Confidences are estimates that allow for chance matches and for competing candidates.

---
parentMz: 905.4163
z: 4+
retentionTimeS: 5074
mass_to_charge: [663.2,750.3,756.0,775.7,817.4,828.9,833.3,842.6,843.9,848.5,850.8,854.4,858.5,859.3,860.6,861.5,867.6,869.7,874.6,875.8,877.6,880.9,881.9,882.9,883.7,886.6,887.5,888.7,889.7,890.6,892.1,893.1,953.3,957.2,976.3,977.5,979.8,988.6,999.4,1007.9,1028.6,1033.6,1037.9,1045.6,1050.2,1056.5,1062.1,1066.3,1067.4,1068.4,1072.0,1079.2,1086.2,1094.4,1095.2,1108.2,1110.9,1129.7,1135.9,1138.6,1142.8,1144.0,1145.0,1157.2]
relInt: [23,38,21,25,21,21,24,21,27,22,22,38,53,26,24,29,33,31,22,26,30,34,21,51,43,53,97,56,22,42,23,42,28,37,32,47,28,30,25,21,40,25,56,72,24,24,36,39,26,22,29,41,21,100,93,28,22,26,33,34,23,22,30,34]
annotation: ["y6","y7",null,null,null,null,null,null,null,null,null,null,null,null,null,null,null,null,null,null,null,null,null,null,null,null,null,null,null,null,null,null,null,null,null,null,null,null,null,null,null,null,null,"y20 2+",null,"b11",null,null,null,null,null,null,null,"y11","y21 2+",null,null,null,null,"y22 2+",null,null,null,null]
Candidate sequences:
#1 IGVIDASDADVGGDGSVDDSLTTSEFTSGVSSSNSIR isolated at M+1 (25%)
#2 anything else (75%)

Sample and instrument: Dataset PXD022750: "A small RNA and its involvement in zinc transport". Sample: Haloferax volcanii. Conditions of this sample: strain: H66; genotype: wild type; material: cells; extract: cytosolic fraction; medium: Hv-Ca medium with uracil; time: exponential phase (OD650 0.6-0.74). Cleaved with trypsin. Instrument = LTQ Orbitrap Velos; fragmentation = CID. The fragment scans are low resolution (about ±0.5 m/z).